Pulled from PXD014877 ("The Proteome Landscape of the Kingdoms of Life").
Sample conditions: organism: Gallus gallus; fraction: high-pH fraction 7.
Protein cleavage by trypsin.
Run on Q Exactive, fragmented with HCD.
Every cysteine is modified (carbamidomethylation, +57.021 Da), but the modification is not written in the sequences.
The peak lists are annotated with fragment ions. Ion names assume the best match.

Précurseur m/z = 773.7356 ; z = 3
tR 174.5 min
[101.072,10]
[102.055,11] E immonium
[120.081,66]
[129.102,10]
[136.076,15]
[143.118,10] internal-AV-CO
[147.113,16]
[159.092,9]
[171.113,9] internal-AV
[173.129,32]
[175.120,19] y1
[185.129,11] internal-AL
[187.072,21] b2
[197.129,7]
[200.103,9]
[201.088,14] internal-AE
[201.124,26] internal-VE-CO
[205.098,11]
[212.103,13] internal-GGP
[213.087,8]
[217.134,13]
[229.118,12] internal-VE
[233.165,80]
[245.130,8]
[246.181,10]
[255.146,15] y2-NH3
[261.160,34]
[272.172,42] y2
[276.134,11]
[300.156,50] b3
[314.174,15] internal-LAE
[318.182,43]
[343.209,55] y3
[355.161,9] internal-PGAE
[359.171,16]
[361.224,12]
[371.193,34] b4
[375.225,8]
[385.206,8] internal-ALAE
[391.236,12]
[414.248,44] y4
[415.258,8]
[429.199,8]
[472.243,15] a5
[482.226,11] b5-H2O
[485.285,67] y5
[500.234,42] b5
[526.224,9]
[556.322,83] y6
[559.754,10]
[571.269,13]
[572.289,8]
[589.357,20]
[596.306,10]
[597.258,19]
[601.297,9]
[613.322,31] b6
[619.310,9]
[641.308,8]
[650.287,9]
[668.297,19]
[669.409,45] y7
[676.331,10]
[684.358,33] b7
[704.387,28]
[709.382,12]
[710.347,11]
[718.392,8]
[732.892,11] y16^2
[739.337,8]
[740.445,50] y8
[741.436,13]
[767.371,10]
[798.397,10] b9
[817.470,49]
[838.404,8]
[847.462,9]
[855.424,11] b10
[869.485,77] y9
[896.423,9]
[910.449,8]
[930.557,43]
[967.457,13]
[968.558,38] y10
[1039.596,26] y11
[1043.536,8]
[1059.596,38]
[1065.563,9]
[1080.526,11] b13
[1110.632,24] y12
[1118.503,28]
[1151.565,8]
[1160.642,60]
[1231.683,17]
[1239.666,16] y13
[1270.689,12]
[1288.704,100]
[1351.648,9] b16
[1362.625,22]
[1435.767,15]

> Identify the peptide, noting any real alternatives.
DALAELAGGGPGAEAAVEALAAAAPR
Chance of being right: 0.99

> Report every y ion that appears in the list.
y1, y2, y3, y4, y5, y6, y7, y8, y9, y10, y11, y12, y13 and y16.